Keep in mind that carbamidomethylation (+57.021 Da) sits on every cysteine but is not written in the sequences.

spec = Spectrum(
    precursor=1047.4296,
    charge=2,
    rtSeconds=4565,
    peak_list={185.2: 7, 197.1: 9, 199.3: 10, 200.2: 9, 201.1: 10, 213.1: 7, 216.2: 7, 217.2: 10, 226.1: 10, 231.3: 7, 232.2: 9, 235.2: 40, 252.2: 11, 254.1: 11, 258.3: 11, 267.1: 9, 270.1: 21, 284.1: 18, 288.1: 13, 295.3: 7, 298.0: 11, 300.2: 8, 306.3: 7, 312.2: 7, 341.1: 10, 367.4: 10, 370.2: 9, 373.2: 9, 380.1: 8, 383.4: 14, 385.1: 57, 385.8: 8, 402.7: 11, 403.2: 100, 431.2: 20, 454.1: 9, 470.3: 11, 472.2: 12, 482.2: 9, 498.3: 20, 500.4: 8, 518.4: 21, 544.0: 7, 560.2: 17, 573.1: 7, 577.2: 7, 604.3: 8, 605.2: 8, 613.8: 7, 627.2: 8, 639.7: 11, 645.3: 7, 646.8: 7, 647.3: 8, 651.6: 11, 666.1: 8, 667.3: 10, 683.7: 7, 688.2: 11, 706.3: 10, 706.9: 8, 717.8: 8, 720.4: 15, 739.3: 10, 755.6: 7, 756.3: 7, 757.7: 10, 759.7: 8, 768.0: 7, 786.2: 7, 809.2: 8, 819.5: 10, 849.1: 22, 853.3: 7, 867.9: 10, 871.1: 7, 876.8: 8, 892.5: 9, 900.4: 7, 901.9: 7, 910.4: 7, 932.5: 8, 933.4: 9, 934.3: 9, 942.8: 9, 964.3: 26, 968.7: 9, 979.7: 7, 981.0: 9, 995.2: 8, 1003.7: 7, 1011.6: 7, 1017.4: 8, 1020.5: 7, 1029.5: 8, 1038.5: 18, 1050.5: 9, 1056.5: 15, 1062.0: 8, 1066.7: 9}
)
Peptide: PVPGFEECEDEVTSDPATD [almost certain]
Elemental formula: C87H128N20O38S | Theoretical neutral mass: 2092.8419 Da | Error: +1.3 ppm | Share of listed intensity explained: 28% | Bonds covered: 11 of 18 | Protein: Protein farnesyltransferase subunit beta (Fntb, Q8K2I1) | Residues: 419-437 | Species: Mus musculus | Order taken from the database: P1-V2, P3-F5, C8-D10, E11-V12, T18-D19
Assigned peaks: y(2) = 235.2, y(3) = 306.3, y(4) = 403.2, y(5) = 518.4, y(6) = 605.2, y(7) = 706.3, y(9) = 934.3, b(2) = 197.1, b(5) = 498.3, b(6) = 627.2, b(7) = 756.3, y(4)-H2O = 385.1, a(5) = 470.3, parent-H2O 2+ = 1038.5

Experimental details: The material is from Mus musculus. Recorded for this sample: material: oncogene-expressing (E1A, HRas G12V) mouse embryonic fibroblasts; genotype: Rnf144b knockdown (shRNA); medium: DMEM with 10% FBS. Peptides were generated by digestion with trypsin. The instrument was Orbitrap Eclipse, and the fragmentation method was HCD. Fragment tolerance: 0.5 m/z.